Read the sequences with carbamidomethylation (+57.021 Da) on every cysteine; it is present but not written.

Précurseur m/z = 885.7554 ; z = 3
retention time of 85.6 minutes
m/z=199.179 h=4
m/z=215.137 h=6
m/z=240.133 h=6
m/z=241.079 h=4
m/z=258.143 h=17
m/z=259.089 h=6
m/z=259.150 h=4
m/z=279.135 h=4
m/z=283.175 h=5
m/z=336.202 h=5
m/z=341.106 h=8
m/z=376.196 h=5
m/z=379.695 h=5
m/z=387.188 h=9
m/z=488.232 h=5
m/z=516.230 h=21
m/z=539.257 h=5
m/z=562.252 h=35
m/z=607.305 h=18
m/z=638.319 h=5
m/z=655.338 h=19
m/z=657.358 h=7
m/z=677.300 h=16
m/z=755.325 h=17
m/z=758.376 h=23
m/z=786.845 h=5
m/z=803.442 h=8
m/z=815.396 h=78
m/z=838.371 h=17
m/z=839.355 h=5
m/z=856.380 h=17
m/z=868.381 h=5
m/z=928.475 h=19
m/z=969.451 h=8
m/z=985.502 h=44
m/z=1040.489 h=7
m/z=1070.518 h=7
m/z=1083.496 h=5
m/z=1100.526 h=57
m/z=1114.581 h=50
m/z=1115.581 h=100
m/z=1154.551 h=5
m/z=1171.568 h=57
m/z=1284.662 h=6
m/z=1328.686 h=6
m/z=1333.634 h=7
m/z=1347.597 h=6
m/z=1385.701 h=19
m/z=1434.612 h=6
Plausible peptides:
- SGLEEPGKDGDGQTLAN[+0.9840]GLGPVGESNR	firm, 99%
Mods: deamidation on N17; Molecular formula: C108H175N33O45; Monoisotopic mass: 2654.2420 Da; Mass error: +0.9 ppm; Intensity explained: 56%; Protein match: Liprin-alpha-3 (Ppfia3, P60469); Protein positions: 207-233; Measured neutral mass: 2654.244 Da; Stretches of unproven order: S1-L3, P6-Q13, P21-V22, G23-E24, S25-R27
Interpreted peaks:
* 215.137 = int(TL)
* 240.133 = b3-H2O
* 258.143 = b3
* 283.175 = int(PGK)
* 376.196 = y3
* 379.695 = y7++
* 387.188 = b4
* 488.232 = a5
* 516.230 = b5
* 562.252 = y5
* 677.300 = b14-H2O++
* 758.376 = y7
* 815.396 = y8
* 928.475 = y9
* 985.502 = y10
* 1070.518 = y22++
* 1083.496 = y11-NH3
* 1100.526 = y11
* 1154.551 = y12-NH3
* 1171.568 = y12
* 1284.662 = y13
* 1385.701 = y14

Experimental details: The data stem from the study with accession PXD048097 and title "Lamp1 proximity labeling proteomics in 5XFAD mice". The analysed material came from Mus musculus. Cleavage enzyme: trypsin. MS2 spectra: HCD, acquired on Q Exactive.